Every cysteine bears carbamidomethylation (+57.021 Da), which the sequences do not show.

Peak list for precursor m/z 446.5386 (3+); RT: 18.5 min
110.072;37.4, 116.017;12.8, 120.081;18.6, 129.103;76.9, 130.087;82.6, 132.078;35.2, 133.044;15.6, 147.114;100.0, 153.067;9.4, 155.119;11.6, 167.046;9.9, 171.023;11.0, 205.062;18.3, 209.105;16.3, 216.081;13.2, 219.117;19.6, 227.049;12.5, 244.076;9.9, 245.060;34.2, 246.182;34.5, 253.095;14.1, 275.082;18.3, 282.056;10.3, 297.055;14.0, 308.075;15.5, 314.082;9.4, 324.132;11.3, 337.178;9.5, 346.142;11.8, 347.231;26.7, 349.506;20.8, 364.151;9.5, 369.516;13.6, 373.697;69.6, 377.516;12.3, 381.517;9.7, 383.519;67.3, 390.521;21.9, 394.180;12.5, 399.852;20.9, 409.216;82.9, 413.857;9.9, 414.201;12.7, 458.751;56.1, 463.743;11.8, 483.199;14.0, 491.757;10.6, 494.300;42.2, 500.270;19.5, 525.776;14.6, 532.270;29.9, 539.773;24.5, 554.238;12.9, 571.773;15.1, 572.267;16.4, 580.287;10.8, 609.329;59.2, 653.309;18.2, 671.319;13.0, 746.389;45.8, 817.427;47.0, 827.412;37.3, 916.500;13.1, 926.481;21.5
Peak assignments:
* 147.114 = y1
* 409.216 = y7²⁺
* 130.087 = y1-NH3
* 129.103 = y1-H2O
* 373.697 = y6²⁺
* 609.329 = y5
* 458.751 = y8²⁺
* 817.427 = y7
* 746.389 = y6
* 494.300 = y4
* 110.072 = H immonium
* 246.182 = y2
* 532.270 = y9²⁺
* 347.231 = y3
* 500.270 = y9-CH4SO²⁺
* 120.081 = F immonium
* 275.082 = b2
* 209.105 = int AH
* 133.044 = C(cam) immonium
* 308.075 = int CM[Oxidation]
* 253.095 = int HD
* 916.500 = y8
* 346.142 = int DFT-H2O
* 324.132 = int AHD
* 364.151 = int DFT
Putative IDs:
1. NCM[Oxidation]VAHDFTVK [high, 99%]
Modified residues: oxidation on M3 | Theoretical neutral mass: 1336.5904 Da | Precursor error: +2.7 ppm | Intensity explained: 59% | Bond coverage: 9 of 10 | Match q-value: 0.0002 | Order not shown by the fragments: N1-C2

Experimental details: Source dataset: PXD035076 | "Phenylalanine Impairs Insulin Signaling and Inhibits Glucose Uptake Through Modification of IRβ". Taxon: Homo sapiens. The sample: strain: HepG2; material: cells; genotype: ectopic expression of FLAG-tagged insulin receptor; extract: anti-FLAG immunoprecipitation of insulin receptor, on-bead trypsin digest. Protease used: trypsin. Fragmentation was carried out by HCD, with Orbitrap Fusion Lumos as the instrument.